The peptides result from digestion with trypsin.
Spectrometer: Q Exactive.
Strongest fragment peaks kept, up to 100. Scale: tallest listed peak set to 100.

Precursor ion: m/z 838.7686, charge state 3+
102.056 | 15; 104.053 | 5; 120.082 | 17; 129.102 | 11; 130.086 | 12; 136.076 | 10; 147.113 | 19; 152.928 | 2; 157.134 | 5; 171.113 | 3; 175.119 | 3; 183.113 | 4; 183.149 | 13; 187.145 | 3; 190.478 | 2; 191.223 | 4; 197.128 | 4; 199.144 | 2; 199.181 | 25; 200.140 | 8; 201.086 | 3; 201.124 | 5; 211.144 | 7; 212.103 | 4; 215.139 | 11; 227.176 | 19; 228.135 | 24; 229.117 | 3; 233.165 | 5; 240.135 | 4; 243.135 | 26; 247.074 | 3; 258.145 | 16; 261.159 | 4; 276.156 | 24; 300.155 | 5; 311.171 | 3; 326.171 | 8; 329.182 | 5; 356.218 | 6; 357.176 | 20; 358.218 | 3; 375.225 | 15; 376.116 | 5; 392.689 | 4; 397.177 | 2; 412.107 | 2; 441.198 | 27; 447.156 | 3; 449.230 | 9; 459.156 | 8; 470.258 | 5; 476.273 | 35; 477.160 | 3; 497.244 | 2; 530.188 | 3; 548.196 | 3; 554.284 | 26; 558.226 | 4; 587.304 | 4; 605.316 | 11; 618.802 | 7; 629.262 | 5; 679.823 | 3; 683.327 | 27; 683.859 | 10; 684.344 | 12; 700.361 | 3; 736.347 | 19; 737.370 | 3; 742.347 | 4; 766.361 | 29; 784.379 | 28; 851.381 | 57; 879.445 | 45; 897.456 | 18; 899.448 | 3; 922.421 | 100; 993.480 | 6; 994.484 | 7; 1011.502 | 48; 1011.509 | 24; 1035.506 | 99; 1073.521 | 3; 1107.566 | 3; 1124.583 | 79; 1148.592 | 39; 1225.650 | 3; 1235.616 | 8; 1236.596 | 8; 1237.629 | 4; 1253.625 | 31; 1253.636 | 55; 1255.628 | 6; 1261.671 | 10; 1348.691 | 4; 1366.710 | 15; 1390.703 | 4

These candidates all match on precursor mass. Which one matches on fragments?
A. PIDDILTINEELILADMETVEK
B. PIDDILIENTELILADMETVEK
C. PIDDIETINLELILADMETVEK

Option: C; peptide: PIDDIETINLELILADMETVEK. Matched fragment ions of the b and y series: 19 for A, 19 for B and 23 for C.

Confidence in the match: 0.99
Peak identities:
mz,ion
922.421,y(8)
1035.506,y(9)
1124.583,b(10)
851.381,y(7)
1011.502,b(9)
879.445,b(8)-H2O
1148.592,y(10)
476.273,y(4)
1253.625,b(11)
766.361,b(7)-H2O
784.379,b(7)
441.198,b(4)
683.327,b(6)
554.284,b(5)
243.135,int IE
199.181,int LI-CO
228.135,int IN
276.156,y(2)
357.176,int NLE
147.113,y(1)
227.176,int LI
736.347,y(6)
897.456,b(8)
258.145,y(2)-H2O
375.225,y(3)
102.056,imm E
1366.710,b(12)
183.149,a(2)
130.086,y(1)-NH3
215.139,int TI
129.102,y(1)-H2O
605.316,y(5)
1261.671,y(11)
1235.616,b(11)-H2O
326.171,b(3)
1236.596,b(11)-NH3
200.140,int IN-CO
211.144,b(2)
994.484,b(9)-NH3
356.218,int LEL
993.480,b(9)-H2O
329.182,int TIN
201.124,int TV
376.116,int DME
470.258,int INLE
104.053,imm M
300.155,int LAD
1390.703,y(12)
183.113,int TV-H2O
197.128,int TI-H2O
587.304,y(5)-H2O
1348.691,b(12)-H2O
447.156,int ADME
229.117,int ID
1107.566,b(10)-NH3
247.074,int DM
311.171,int TIN-H2O
187.145,int TI-CO